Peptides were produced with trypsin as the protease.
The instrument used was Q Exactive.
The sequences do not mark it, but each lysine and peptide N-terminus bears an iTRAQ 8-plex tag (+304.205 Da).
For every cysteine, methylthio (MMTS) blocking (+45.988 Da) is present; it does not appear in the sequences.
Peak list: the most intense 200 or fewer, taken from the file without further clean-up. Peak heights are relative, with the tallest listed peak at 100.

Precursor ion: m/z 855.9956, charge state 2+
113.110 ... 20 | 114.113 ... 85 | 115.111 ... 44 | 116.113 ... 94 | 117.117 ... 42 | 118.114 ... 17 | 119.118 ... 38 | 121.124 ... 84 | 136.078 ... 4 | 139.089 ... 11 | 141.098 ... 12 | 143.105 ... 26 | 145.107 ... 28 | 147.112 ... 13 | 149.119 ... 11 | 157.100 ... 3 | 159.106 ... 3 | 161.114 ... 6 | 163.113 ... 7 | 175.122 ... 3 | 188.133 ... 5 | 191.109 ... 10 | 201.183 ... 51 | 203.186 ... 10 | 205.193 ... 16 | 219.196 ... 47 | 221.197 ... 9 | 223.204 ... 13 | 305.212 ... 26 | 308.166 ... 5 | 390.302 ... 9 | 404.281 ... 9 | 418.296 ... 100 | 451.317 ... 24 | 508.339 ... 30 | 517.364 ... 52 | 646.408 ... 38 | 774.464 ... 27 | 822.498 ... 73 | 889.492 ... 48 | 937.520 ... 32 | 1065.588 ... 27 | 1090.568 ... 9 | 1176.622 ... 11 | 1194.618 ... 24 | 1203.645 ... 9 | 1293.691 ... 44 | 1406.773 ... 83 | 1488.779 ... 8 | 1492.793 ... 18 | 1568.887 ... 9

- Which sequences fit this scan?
  LVEGAN[+0.9840]GGSIGK (99%)

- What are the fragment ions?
  y1 451.317; y2 508.339; y6 822.498; y7 937.520; y9 1065.588; y10 1194.618; y11 1293.691; b1 418.296; b2 517.364; b3 646.408; b5 774.464; b6 889.492; b9 1090.568; b10 1203.645; y10-H2O 1176.622; a1 390.302; tag ion 305.212; tag reporter 113.110; tag reporter 114.113; tag reporter 115.111; tag reporter 116.113; tag reporter 117.117; tag reporter 118.114; tag reporter 119.118

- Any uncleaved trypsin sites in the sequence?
  Missed cleavages: none.

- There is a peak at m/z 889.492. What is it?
  The m/z 889.492 peak is b6, meaning the first 6 residues (LVEGAN), charge 1+.